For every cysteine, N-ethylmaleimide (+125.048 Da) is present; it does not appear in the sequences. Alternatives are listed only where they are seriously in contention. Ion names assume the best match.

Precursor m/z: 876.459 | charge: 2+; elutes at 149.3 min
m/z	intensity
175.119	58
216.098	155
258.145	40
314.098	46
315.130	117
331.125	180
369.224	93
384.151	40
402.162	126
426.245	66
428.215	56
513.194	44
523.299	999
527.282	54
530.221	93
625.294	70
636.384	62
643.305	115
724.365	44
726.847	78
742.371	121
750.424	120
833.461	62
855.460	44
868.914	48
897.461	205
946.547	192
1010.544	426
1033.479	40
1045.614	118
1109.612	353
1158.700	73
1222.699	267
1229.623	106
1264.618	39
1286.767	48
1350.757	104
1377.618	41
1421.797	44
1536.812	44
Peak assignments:
m/z 175.12: y1
m/z 216.10: b2
m/z 314.10: b3-NH3
m/z 315.13: int QDA
m/z 331.13: b3
m/z 369.22: y3
m/z 384.15: b4-H2O
m/z 402.16: b4
m/z 426.25: y4
m/z 428.22: int DAQL
m/z 513.19: b5-NH3
m/z 523.30: y5
m/z 530.22: b5
m/z 625.29: b6-H2O
m/z 636.38: y6
m/z 643.31: b6
m/z 724.37: b7-H2O
m/z 742.37: b7
m/z 750.42: y7
m/z 833.46: y8-CH4SO
m/z 855.46: b8
m/z 897.46: y8
m/z 946.55: y9-CH4SO
m/z 1010.54: y9
m/z 1045.61: y10-CH4SO
m/z 1109.61: y10
m/z 1158.70: y11-CH4SO
m/z 1222.70: y11
m/z 1229.62: b11
m/z 1286.77: y12-CH4SO
m/z 1350.76: y12
m/z 1421.80: y13
m/z 1536.81: y14
Matches:
#1 SQDAQLVIM[Oxidation]NLPGPPR, probability 99%
Chemical formula: C75H126N22O24S | Explained intensity: 93% | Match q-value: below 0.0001 | From protein: Kazachoc, isoform G (kcc, A0A0B4LGD3) | Residues: 1023-1038 | Taxon: Drosophila melanogaster

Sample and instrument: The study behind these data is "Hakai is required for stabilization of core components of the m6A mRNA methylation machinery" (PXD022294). The sample was taken from Drosophila melanogaster. Sample details: strain: S2R+; material: cells; genotype: control knockdown (lacZ dsRNA). Digest: trypsin. The spectra come from Q Exactive Plus, and fragmentation was by HCD.